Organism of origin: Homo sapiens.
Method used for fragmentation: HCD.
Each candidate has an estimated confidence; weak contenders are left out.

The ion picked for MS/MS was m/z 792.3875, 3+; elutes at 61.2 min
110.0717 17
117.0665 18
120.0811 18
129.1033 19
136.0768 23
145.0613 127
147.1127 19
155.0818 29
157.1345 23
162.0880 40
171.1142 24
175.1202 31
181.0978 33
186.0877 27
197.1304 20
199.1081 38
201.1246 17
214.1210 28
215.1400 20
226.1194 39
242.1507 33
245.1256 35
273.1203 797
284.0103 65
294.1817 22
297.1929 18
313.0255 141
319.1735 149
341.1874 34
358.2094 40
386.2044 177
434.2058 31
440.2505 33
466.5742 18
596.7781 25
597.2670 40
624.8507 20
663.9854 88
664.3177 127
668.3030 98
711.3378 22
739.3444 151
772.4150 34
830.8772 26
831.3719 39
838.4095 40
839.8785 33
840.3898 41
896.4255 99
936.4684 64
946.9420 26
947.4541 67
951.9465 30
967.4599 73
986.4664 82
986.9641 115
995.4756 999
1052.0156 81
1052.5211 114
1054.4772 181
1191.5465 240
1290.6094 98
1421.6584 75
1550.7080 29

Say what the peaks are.
175.1202 y1 +R | 319.1735 y3 +SG | 434.2058 y4 +D | 597.2670 y5 +Y | 668.3030 y6 +A | 739.3444 y7 +A | 838.4095 y8 +V | 967.4599 y9 +E | 1054.4772 y10 +S | 1191.5465 y11 +H | 1290.6094 y12 +V | 1421.6584 y13 +M | 711.3378 y13(2+) | 1550.7080 y14 +E | 839.8785 y15(2+) +Q | 896.4255 y16(2+) +I | 946.9420 y17(2+) +T | 995.4756 y18(2+) +P | 1052.0156 y19(2+) +L | 145.0613 b2 +SG | 273.1203 b3 +Q | 386.2044 b4 +L | 830.8772 y15-H2O(2+) | 831.3719 y15-NH3(2+) | 986.4664 y18-H2O(2+) | 986.9641 y18-NH3(2+) | 117.0665 a2 | 245.1256 a3 | 358.2094 a4 | 171.1142 int VA | 181.0978 int PT-H2O | 186.0877 int GQ | 197.1304 int TI-H2O | 199.1081 int PT | 215.1400 int TI | 242.1507 int QL | 440.2505 int QLPT | 110.0717 immonium H | 136.0768 immonium Y | 1052.5211 y19(2+) iso1

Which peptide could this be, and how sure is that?
SGQLPTIQEMVHSEVAAYDSGR (confidence 0.99)

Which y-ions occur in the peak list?
y1, y3, y4, y5, y6, y7, y8, y9, y10, y11, y12, y13, y14, y15, y16, y17, y18 and y19.